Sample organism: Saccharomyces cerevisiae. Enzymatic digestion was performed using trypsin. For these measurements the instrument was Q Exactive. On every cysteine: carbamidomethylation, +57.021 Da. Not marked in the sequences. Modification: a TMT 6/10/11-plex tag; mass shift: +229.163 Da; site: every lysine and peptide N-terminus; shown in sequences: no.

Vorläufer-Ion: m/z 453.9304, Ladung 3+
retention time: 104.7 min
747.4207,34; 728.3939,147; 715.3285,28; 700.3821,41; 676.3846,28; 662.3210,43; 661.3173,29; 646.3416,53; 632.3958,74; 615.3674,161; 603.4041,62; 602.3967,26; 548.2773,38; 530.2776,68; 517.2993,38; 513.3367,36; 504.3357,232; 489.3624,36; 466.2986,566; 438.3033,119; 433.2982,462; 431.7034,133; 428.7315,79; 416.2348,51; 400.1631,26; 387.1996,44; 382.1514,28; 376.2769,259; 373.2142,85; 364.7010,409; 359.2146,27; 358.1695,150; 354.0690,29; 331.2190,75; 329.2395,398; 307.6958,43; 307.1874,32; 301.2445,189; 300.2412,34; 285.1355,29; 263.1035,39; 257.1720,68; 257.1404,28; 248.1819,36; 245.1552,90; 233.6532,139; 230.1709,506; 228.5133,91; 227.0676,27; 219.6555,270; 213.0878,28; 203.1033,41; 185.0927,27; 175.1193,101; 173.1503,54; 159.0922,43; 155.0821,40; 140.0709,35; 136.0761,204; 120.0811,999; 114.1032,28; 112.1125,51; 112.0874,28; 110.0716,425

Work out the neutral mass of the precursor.
1358.769 Da, i.e. (m/z − 1.00728) × 3.

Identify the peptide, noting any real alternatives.
VHFDQAGK
Assignment confidence: high, 99%

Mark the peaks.
110.0716 is imm H, 120.0811 is imm F, 230.1709 is intact tag, 233.6532 is b2^2, 257.1404 is int(HF-CO), 263.1035 is int(FD), 285.1355 is int(HF), 301.2445 is a1, 307.1874 is b3^2, 329.2395 is b1, 364.7010 is b4^2, 376.2769 is y1, 400.1631 is int(HFD), 428.7315 is b5^2, 433.2982 is y2, 438.3033 is a2, 466.2986 is b2, 504.3357 is y3, 615.3674 is y4-NH3, 632.3958 is y4, 728.3939 is b4, 747.4207 is y5

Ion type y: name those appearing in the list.
y1, y2, y3, y4 and y5.

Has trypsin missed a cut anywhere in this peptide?
No missed cleavages.

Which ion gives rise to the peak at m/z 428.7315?
Peak at m/z 428.7315, assigned b5^2: the first 5 residues (VHFDQ), charge 2+.